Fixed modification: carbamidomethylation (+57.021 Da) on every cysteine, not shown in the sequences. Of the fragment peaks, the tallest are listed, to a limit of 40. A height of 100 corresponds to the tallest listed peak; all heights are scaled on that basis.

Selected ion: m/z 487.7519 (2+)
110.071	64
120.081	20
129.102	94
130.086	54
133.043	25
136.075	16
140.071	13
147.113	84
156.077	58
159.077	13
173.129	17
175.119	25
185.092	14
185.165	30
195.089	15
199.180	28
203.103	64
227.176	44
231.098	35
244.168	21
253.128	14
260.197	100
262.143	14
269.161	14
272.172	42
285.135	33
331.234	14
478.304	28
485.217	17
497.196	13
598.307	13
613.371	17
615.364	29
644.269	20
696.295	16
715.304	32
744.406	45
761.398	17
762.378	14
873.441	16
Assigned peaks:
147.113  y1+ +K
260.197  y2+ +L
331.234  y3+ +A
478.304  y4+ +F
615.364  y5+ +H
744.406  y6+ +E
873.441  y7+ +E
231.098  b2+ +TE
497.196  b4+ +EH
644.269  b5+ +F
715.304  b6+ +A
129.102  y1-H2O+
130.086  y1-NH3+
203.103  a2+
285.135  internal HF
485.217  internal EHFA
110.071  imm. H
120.081  imm. F
Interpretation: TEEHFALK [99%]
Intensity explained: 61%
Cleavages seen: 7 of 7
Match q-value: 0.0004
Protein match: Zgc:85777 (zgc:85777, Q6NWF0)
Termini: one end was not made by the enzyme

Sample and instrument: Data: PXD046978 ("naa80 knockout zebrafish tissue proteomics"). The sample under study is from Danio rerio. Conditions of this sample: material: gut; genotype: wild type. Peptides were produced with trypsin as the protease. How were the spectra acquired? On Orbitrap Exploris 480, using HCD.